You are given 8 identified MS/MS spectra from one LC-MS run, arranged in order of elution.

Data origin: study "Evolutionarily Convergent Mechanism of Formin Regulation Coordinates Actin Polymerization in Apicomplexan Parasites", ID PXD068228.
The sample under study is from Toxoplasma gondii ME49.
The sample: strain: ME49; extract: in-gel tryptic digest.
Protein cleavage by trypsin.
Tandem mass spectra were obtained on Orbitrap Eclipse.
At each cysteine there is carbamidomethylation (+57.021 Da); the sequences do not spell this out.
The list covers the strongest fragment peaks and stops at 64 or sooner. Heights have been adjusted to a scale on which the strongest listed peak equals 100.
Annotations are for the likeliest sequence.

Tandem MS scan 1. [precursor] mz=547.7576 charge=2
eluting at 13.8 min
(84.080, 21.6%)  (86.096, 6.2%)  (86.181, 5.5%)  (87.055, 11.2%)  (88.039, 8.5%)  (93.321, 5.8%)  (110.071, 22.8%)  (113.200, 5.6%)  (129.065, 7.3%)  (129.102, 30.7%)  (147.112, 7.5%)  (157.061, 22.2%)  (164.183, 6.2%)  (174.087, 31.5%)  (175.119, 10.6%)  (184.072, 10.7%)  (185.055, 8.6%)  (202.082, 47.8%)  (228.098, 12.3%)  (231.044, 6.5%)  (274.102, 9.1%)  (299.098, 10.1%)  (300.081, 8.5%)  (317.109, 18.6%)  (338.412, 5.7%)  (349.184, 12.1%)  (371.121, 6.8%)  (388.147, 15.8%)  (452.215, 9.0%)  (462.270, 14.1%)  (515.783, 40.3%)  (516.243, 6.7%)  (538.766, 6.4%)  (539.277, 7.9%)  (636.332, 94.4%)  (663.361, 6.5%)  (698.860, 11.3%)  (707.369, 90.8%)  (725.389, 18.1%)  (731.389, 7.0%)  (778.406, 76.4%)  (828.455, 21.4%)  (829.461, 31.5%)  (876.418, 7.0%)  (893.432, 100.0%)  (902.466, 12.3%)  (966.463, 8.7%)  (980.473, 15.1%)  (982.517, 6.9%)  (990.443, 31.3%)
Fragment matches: y1 +R at 175.119 | y3 +SS at 349.184 | y4 +L at 462.270 | y6 +SS at 636.332 | y7 +A at 707.369 | y8 +A at 778.406 | y9 +D at 893.432 | y10 +S at 980.473 | b2 +NS at 202.082 | b3 +D at 317.109 | b4 +A at 388.147 | b2-H2O at 184.072 | b2-NH3 at 185.055 | b3-H2O at 299.098 | b3-NH3 at 300.081 | b4-NH3 at 371.121 | a1 at 87.055 | a2 at 174.087 | internal-SDA at 274.102 | immonium L/I at 86.096 | immonium D at 88.039
Peptide candidates: {"NSDAASSLSSR": "99%"}

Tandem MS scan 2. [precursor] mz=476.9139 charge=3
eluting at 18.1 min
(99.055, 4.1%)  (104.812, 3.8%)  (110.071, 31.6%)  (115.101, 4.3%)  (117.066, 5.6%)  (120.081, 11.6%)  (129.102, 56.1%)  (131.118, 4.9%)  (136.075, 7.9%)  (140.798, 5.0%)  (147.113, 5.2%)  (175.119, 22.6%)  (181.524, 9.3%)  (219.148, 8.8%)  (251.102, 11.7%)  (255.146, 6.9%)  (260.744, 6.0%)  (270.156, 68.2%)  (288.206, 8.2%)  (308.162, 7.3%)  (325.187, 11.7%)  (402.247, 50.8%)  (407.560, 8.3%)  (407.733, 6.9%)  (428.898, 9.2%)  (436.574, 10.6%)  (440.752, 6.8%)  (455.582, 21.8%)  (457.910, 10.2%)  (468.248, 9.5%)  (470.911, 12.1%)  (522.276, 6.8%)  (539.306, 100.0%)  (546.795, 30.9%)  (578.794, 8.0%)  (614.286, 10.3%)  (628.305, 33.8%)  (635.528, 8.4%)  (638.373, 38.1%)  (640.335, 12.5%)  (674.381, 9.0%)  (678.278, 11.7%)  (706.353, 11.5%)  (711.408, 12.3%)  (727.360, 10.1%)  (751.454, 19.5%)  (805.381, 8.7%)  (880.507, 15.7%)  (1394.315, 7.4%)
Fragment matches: y1 +R at 175.119 | y2 +I at 288.206 | y3 +N at 402.247 | y4 +H at 539.306 | y4++ at 270.156 | y5 +V at 638.373 | y6 +L at 751.454 | y7 +E at 880.507 | y7++ at 440.752 | y9++ +M[Oxidation]E at 578.794 | y10+++ +K at 428.898 | y11+++ +S at 457.910 | b6 at 678.278 | y4-NH3 at 522.276 | y9-CH4SO++ at 546.795 | b3-H2O at 255.146 | b7-CH4SO at 727.360 | a2 at 117.066 | prec-CH4SO+++ at 455.582 | prec-H2O+++ at 470.911 | immonium H at 110.071
Peptide candidates: {"GSKM[Oxidation]EELVHNIR": "99%"}

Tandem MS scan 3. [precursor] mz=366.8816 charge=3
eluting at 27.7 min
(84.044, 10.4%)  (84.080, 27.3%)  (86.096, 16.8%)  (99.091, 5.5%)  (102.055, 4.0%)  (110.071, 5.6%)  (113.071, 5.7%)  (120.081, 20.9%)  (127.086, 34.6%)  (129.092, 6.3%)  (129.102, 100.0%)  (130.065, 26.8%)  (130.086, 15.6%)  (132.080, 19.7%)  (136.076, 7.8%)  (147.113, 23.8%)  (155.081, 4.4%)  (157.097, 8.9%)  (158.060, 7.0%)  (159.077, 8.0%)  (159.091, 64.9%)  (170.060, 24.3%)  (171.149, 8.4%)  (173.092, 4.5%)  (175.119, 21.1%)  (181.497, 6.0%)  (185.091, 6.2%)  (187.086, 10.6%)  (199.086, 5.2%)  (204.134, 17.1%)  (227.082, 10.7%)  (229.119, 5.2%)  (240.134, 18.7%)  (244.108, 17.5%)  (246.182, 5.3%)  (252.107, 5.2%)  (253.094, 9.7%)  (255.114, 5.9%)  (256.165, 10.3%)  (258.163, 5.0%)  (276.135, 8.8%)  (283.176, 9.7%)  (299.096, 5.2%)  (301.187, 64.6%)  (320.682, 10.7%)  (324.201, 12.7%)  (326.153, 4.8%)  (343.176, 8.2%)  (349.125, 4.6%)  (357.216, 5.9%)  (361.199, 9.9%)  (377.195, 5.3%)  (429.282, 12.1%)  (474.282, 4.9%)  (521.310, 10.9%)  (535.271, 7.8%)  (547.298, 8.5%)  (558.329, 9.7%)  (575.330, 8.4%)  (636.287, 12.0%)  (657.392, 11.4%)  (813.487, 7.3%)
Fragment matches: y1 +K at 147.113 | y2 +G at 204.134 | y3 +P at 301.187 | y4 +K at 429.282 | y5 +E at 558.329 | y6 +V at 657.392 | y8 +GV at 813.487 | b3 +VWG at 343.176 | y1-H2O at 129.102 | y1-NH3 at 130.086 | y3-H2O at 283.176 | a2 at 258.163 | internal-GVV at 256.165 | internal-VEK at 357.216 | immonium E-H2O at 84.044 | immonium K-NH3 at 84.080 | immonium E at 102.055 | immonium W at 159.091
Peptide candidates: {"VWGVVEKPGK": "99%"}

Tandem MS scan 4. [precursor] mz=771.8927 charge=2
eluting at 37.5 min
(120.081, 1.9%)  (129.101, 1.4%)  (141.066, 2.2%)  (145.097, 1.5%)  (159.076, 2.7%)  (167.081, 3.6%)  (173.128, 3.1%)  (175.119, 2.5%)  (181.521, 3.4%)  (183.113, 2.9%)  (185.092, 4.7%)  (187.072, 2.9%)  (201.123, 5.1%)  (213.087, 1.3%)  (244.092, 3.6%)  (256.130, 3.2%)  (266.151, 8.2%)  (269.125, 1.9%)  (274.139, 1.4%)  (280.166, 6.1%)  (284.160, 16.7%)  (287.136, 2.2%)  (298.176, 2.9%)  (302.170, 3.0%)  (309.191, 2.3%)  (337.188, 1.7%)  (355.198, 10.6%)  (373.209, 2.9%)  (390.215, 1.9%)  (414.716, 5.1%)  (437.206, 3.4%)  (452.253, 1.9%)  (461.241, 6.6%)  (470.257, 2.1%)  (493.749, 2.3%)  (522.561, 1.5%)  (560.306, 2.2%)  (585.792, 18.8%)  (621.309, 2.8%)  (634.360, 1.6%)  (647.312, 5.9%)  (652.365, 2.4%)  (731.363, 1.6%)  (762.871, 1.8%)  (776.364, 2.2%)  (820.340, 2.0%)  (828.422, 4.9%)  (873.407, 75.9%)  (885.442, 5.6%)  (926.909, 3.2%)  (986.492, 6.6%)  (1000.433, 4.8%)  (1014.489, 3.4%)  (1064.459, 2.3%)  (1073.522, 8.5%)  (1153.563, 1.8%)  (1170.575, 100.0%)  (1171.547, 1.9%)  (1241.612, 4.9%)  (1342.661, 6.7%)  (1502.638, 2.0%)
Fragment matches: y1 +R at 175.119 | y6 at 647.312 | y8 +PE at 873.407 | y8++ at 437.206 | y9 +L at 986.492 | y9++ at 493.749 | y10 +S at 1073.522 | y11 +P at 1170.575 | y11++ at 585.792 | y12 +A at 1241.612 | y12++ at 621.309 | y13 +T at 1342.661 | b2 +VT at 201.123 | b3 +T at 302.170 | b4 +A at 373.209 | b5 +P at 470.257 | b2-H2O at 183.113 | b3-H2O at 284.160 | b4-H2O at 355.198 | b5-H2O at 452.253 | b7-H2O at 652.365 | a2 at 173.128 | internal-AS-H2O at 141.066 | internal-AS at 159.076 | internal-PS-H2O at 167.081 | internal-PS at 185.092 | internal-EG at 187.072 | internal-APS at 256.130 | internal-ASQ-H2O at 269.125 | internal-TTA at 274.139 | internal-PSL-H2O at 280.166 | internal-ASQ at 287.136 | internal-PSL at 298.176
Peptide candidates: {"VTTAPSLPEGEASQR": "99%"}

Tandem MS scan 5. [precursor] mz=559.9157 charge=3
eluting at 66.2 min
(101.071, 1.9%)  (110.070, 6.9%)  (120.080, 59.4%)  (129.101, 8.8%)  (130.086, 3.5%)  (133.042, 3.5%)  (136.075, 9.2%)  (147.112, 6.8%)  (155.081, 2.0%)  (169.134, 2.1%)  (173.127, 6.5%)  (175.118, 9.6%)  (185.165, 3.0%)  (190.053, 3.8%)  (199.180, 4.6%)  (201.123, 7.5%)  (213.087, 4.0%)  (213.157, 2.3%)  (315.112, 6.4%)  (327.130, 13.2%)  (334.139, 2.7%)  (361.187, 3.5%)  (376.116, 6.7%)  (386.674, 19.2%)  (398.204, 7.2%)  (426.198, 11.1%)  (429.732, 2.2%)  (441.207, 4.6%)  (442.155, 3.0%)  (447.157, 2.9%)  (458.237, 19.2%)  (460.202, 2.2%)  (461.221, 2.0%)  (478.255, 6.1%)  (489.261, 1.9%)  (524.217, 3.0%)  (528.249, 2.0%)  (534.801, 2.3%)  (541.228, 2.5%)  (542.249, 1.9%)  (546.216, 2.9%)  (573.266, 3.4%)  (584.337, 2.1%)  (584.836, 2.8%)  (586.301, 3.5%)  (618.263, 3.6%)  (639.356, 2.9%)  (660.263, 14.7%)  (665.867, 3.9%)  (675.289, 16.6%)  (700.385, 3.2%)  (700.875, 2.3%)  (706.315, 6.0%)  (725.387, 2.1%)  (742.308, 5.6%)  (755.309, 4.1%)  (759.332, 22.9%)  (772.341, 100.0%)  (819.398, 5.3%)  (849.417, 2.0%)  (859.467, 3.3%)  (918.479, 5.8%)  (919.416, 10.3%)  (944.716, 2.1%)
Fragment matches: y1 +R at 175.118 | y3 +GE at 361.187 | y4 +P at 458.237 | y5 +C at 618.263 | y6 +G at 675.289 | y7 +P at 772.341 | y7++ at 386.674 | y8 +F at 919.416 | y8++ at 460.202 | b3 +FAD at 334.139 | b5 +PD at 546.216 | b6 +N at 660.263 | b7 +V at 759.332 | y4-NH3 at 441.207 | y7-NH3 at 755.309 | b7-NH3 at 742.308 | internal-PG at 155.081 | internal-DP at 213.087 | internal-PGC at 315.112 | internal-PDN at 327.130 | internal-PDNV at 426.198 | internal-DPDN at 442.155 | internal-PDNVF at 573.266 | immonium F at 120.080 | immonium C(cam) at 133.042
Peptide candidates: {"FADPDNVFPGCPGER": "99%"}

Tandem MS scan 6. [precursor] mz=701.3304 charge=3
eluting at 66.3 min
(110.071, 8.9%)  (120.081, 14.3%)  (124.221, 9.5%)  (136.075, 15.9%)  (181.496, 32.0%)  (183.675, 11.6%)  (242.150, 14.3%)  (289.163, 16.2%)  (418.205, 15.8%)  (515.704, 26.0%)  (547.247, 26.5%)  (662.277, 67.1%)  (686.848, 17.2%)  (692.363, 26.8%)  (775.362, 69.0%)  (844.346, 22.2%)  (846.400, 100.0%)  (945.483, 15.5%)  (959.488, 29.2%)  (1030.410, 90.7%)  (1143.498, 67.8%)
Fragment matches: y2 +NR at 289.163 | y3 +E at 418.205 | y4 +E at 547.247 | y5 +D at 662.277 | y6 +L at 775.362 | y7 +A at 846.400 | y8 +L at 959.488 | b9 at 1030.410 | b9++ at 515.704 | b10 +L at 1143.498
Peptide candidates: {"ADARQEEDDLLALDEENR": "90%"}

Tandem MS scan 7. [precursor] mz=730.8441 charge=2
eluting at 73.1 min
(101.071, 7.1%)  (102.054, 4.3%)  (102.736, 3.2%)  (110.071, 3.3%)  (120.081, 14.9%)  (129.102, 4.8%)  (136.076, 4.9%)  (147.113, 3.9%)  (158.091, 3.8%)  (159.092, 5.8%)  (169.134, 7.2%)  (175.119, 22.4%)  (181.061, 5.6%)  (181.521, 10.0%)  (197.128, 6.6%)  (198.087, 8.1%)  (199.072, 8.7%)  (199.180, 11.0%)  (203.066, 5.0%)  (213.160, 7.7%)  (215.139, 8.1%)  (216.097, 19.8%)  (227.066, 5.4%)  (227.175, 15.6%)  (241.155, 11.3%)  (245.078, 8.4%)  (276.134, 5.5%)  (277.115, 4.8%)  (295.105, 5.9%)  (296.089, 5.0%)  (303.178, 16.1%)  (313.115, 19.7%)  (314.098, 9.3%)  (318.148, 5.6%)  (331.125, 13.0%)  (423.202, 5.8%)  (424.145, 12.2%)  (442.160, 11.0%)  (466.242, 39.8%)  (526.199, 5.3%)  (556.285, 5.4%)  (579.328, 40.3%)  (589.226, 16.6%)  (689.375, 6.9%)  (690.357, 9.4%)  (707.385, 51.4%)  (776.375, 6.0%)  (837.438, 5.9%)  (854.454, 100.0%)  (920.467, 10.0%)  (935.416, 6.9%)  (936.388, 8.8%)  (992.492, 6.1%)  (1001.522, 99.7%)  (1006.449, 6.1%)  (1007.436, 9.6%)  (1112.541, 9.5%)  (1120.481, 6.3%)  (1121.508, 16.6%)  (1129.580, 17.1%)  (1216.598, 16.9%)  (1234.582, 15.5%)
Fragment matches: y1 +R at 175.119 | y2 +Q at 303.178 | y3 +Y at 466.242 | y4 +L at 579.328 | y5 +Q at 707.385 | y6 +F at 854.454 | y7 +F at 1001.522 | y8 +Q at 1129.580 | b2 +ED at 245.078 | y1-NH3 at 158.091 | y5-NH3 at 690.357 | b2-H2O at 227.066 | b3-H2O at 314.098 | b4-H2O at 442.160 | b5-H2O at 589.226 | a1 at 102.054 | internal-SQ-H2O at 198.087 | internal-DS at 203.066 | internal-SQ at 216.097 | internal-QF at 276.134 | internal-DSQ-H2O at 313.115 | internal-DSQ at 331.125 | internal-QFF at 423.202 | immonium Q at 101.071 | immonium F at 120.081 | immonium Y at 136.076
Peptide candidates: {"EDSQFFQLYQR": "99%"}

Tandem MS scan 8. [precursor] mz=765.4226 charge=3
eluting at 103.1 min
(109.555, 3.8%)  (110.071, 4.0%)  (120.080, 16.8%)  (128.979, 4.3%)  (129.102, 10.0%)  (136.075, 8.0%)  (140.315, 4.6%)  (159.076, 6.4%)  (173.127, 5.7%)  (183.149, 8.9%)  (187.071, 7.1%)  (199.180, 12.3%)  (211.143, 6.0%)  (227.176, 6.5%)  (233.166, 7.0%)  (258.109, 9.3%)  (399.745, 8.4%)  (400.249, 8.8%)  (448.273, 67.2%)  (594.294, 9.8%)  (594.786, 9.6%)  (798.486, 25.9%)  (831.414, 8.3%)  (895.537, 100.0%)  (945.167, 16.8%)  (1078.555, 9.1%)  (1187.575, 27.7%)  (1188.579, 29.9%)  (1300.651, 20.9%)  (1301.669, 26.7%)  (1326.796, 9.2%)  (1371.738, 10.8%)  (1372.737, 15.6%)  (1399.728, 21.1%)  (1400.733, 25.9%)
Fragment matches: y7 at 798.486 | y7++ at 399.745 | y8 +P at 895.537 | y8++ at 448.273 | b2 +DA at 187.071 | b3 +A at 258.109 | b11 at 1187.575 | b11++ at 594.294 | b12 +L at 1300.651 | b13 +V at 1399.728 | a2 at 159.076 | a13 at 1371.738 | internal-PL-CO at 183.149 | internal-PL at 211.143 | immonium Y at 136.075 | b11 iso1 at 1188.579 | a13 iso1 at 1372.737 | b13 iso1 at 1400.733
Peptide candidates: {"DAAVDDRPLYALVPPLATLQR": "90%"}